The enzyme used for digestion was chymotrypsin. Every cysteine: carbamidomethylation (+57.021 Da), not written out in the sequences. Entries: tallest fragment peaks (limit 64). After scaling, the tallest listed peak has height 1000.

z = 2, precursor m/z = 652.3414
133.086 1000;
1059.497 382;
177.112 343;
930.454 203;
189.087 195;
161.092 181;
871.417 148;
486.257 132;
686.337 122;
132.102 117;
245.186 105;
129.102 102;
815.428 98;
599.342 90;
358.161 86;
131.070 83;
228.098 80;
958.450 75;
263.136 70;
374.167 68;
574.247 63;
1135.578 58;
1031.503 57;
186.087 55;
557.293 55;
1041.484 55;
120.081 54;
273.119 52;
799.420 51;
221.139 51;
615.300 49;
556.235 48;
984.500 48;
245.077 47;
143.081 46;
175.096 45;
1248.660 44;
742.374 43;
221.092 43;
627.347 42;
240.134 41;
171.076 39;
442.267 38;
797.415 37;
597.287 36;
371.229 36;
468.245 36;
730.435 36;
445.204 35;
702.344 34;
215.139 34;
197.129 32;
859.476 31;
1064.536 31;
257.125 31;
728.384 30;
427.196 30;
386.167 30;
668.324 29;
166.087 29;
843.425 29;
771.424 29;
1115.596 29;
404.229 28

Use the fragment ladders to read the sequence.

The 2+ precursor ion, m/z 652.3414, has neutral mass 1302.668 Da.

Reading from the C-terminal end, the y series starts at water plus a proton (19.018):
y1 132.102: +113.084 = L/I
y2 245.186: +113.084 = L/I
y 730.435: +485.249 = a gap of unknown composition
y 859.476: +129.041 = E
y 1115.596: +256.120 = a mass that would fit Q + Q
Step from the final y ion to the whole peptide (MH+): 188.08 = maybe G + M, or S + T; order not shown

Reading from the N-terminal end, the b series starts at a proton (1.007):
b2 189.087: +188.080 = maybe G + M, or S + T; order not shown
b4 374.167: +185.080 = maybe A + N, or G + Q; order not shown
b5 445.204: +71.037 = A
b6 574.247: +129.043 = E
b7 702.344: +128.097 = K
b8 815.428: +113.084 = L/I
b9 930.454: +115.026 = D
b10 1059.497: +129.043 = E
From the last b ion up to MH+ less water: 226.17 = a mass that would fit L/I + L/I

From these steps alone: <gap 188.080><gap 185.080>AEKLDELL. Leu and Ile weigh the same, so both are written L.

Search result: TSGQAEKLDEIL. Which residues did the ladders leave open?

- TS: calculated 188.080, observed 188.080
- GQ: calculated 185.080, observed 185.080
Its calculated mass is 1302.667 Da, and the precursor gives 1302.668.

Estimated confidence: 0.99
Matched peaks: 1059.497 b10, 930.454 b9, 189.087 b2, 161.092 a2, 486.257 int(EKLD), 132.102 y1, 245.186 y2, 815.428 b8, 358.161 int(LDE), 228.098 b3-H2O, 374.167 b4, 574.247 b6, 1031.503 a10, 1041.484 b10-H2O, 273.119 int(SGQ), 556.235 b6-H2O, 171.076 b2-H2O, 442.267 int(AEKL), 797.415 b8-H2O, 371.229 int(EKL), 730.435 y6, 445.204 b5, 702.344 b7, 859.476 y7, 257.125 int(GQA), 427.196 b5-H2O, 386.167 int(GQAE), 1115.596 y10